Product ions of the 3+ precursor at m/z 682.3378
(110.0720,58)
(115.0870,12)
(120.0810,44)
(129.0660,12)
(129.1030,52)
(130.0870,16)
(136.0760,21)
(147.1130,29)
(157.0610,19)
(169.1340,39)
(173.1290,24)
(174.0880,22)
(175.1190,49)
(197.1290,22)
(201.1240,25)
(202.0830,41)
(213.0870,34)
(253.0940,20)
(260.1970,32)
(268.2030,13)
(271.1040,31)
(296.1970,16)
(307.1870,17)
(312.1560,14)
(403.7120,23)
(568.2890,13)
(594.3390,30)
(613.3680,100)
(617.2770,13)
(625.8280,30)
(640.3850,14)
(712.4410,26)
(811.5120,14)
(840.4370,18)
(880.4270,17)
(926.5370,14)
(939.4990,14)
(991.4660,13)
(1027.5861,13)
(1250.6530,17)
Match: NSSLLS(+79.97)LPDVVGDRHDLK
Confidence: low, 45%
Lower-ranked matches: NSS(+79.97)LLSLPDVVGDRHDLK, low, 40%
Same sequence; the site is what is uncertain.
Organism: Neurospora crassa; Measured neutral mass: 2043.992 Da
Labelled peaks (top candidate): immonium H 110.07, y1-H2O+ 129.10, y1-NH3+ 130.09, y1+ 147.11, a2+ 174.09, b2+ 202.08, y2+ 260.20, b3-H2O+ 271.10, internal PDV 312.16, y10-H2O++ 568.29, y11++ 625.83, y7+ 840.44, y8+ 939.50, y11+ 1250.65

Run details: The sample originates from Neurospora crassa. The peptides result from digestion with trypsin. The instrument was Q Exactive.